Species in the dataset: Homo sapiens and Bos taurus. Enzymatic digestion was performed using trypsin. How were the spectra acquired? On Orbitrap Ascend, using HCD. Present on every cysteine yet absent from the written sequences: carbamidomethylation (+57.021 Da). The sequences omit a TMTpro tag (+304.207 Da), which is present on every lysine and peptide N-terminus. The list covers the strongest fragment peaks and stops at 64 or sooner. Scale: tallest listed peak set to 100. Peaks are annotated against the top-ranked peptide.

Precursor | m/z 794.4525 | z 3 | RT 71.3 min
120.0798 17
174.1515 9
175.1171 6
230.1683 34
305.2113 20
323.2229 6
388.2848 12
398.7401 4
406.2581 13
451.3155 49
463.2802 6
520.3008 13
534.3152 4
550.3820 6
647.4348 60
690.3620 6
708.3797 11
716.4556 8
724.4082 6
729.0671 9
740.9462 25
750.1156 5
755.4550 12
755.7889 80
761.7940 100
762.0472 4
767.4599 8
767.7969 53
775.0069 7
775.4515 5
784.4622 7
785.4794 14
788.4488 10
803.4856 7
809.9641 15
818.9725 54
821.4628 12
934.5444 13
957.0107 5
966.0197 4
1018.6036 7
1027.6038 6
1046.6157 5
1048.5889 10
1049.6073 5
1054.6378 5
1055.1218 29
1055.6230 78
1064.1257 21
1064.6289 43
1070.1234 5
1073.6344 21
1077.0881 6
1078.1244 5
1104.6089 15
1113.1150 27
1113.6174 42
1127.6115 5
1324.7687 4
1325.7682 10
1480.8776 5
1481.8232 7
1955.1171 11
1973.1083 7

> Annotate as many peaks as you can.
{"451.3155": "y1", "550.3820": "y2", "647.4348": "y3", "724.4082": "y7²⁺", "406.2581": "b1", "463.2802": "b2", "534.3152": "b3", "708.3797": "b5", "821.4628": "b6", "934.5444": "b7", "1048.5889": "b8", "1480.8776": "b9", "740.9462": "b9²⁺", "784.4622": "b10²⁺", "966.0197": "b13²⁺", "716.4556": "y4-H3PO4", "803.4856": "y5-H3PO4", "690.3620": "b5-H2O", "775.4515": "b10-H2O²⁺", "818.9725": "b11-H3PO4²⁺", "957.0107": "b13-H2O²⁺", "761.7940": "prec-H3PO4³⁺", "788.4488": "prec-H2O³⁺", "305.2113": "tag ion"}

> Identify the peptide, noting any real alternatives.
* TGASSLLNKSS[+79.9663]PVK (strong, 95%)